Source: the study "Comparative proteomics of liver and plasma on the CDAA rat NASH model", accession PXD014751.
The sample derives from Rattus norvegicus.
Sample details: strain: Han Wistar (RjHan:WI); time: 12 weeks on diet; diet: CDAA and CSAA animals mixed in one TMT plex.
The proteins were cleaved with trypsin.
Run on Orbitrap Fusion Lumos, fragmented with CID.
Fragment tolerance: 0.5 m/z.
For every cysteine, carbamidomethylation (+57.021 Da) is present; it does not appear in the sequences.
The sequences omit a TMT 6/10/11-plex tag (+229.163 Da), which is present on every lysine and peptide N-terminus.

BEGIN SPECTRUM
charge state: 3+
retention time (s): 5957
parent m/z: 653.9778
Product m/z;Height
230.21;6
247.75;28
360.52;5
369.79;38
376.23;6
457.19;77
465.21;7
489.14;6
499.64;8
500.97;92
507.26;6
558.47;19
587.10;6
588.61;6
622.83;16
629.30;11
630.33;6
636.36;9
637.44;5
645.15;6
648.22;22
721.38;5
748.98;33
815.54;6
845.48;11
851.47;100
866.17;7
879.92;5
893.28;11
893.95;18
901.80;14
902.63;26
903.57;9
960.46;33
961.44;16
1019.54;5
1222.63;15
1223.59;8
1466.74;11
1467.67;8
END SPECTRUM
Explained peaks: 247.75 y3++, 369.79 y5++, 500.97 y7++, 558.47 y8++, 622.83 y9++, 629.30 b4, 845.48 b6, 960.46 b7, 1222.63 b9, 1466.74 b11, 893.28 b13++, 648.22 p-H2O+++, 630.33 b4 isotope, 961.44 b7 isotope, 1223.59 b9 isotope, 1467.67 b11 isotope
Peptide: TVAQSEDFDEDYRR (prob. 0.99)
Mods: only the fixed ones
Calculated monoisotopic mass: 1958.9173 Da
Mass error: -2.9 ppm
Intensity explained: 48%
Cleavages seen: 7 of 13
Stretches of unproven order: T1-Q4, F8-D9, E10-D11, Y12-R13